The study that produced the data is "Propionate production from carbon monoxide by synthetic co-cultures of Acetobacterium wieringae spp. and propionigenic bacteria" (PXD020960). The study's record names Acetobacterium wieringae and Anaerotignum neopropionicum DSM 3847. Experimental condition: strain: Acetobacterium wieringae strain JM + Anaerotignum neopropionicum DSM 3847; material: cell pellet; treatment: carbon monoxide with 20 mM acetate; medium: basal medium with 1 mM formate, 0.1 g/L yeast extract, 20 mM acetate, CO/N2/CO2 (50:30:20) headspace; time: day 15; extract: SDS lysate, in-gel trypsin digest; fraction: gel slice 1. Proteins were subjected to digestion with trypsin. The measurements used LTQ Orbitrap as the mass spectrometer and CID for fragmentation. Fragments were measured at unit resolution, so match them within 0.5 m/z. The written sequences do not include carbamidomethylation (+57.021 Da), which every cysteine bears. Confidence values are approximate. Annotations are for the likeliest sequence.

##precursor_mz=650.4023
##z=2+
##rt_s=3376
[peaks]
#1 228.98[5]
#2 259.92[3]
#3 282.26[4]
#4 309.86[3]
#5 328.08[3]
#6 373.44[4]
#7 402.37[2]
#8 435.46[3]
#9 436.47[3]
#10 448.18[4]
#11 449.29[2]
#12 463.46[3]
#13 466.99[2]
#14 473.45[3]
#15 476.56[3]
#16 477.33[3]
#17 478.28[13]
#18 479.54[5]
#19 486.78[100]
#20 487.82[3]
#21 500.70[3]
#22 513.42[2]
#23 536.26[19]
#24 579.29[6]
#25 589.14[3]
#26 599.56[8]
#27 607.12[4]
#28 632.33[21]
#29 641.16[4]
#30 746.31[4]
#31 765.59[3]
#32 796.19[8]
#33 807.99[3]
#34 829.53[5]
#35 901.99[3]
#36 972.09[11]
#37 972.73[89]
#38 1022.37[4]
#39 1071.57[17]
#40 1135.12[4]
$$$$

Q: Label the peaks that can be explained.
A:
373.44: y3
599.56: y5
972.73: y8
486.78: y8²⁺
1071.57: y9
228.98: b2
328.08: b3
796.19: b7-H2O
478.28: y8-H2O²⁺ or y8-NH3²⁺
536.26: b5-H2O or y9²⁺

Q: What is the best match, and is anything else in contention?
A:
* EVVPEFLLLLK (almost certain)

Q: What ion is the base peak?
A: That's y8²⁺ at m/z 486.78, in other words the last 8 residues (PEFLLLLK), charge 2+.